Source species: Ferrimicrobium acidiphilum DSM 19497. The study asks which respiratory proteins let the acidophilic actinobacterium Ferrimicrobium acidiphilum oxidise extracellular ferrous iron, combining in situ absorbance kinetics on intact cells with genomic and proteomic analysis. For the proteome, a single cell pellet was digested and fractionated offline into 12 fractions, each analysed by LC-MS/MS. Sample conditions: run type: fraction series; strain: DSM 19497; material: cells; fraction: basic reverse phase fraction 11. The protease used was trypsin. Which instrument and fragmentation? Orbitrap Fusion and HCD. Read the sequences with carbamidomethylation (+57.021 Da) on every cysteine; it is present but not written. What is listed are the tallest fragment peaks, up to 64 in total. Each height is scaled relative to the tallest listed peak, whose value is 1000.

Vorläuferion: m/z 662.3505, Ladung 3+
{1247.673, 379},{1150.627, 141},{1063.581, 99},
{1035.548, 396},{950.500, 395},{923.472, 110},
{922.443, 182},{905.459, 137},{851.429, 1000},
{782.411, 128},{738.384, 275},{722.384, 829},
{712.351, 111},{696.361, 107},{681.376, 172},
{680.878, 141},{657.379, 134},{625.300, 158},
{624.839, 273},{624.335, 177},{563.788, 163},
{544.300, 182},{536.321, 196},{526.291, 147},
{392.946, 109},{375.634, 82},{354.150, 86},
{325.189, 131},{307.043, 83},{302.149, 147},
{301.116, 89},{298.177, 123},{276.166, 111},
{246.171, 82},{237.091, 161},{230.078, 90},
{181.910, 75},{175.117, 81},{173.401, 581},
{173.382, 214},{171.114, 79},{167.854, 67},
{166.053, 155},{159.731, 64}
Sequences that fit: {"GGDAPNIIPSLVEGEFLTR": "very high, 99%"}
Mods: none
Theoretical neutral mass: 1984.0266 Da
Error: +1.6 ppm
Matched intensity: 59%
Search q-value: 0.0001
From protein: Peptidase M20 domain-containing protein 2 (abgB, A0A0D8FY09)
Location: 224-242
Organism: Ferrimicrobium acidiphilum
Measured neutral mass: 1984.030 Da
Order not fixed by the main ion series: G1-D3, P5-I7, G14-E15, F16-L17
Assigned peaks:
{1247.673, 379} "y11",{1150.627, 141} "y10",{1063.581, 99} "y9",
{1035.548, 396} "b11",{950.500, 395} "y8",{923.472, 110} "?",
{922.443, 182} "?",{905.459, 137} "?",{851.429, 1000} "y7",
{782.411, 128} "?",{738.384, 275} "b8",{722.384, 829} "y6",
{712.351, 111} "?",{696.361, 107} "?",{681.376, 172} "y12++ isotope",
{680.878, 141} "y12++",{657.379, 134} "?",{625.300, 158} "b7",
{624.839, 273} "?",{624.335, 177} "y11++",{563.788, 163} "?",
{544.300, 182} "?",{536.321, 196} "y4",{526.291, 147} "int PSLVE",
{392.946, 109} "?",{375.634, 82} "?",{354.150, 86} "?",
{325.189, 131} "int PNI",{307.043, 83} "?",{302.149, 147} "?",
{301.116, 89} "b4",{298.177, 123} "int IPS",{276.166, 111} "y2",
{246.171, 82} "?",{237.091, 161} "?",{230.078, 90} "b3",
{181.910, 75} "?",{175.117, 81} "y1",{173.401, 581} "?",
{173.382, 214} "?",{171.114, 79} "?",{167.854, 67} "?",
{166.053, 155} "?",{159.731, 64} "?"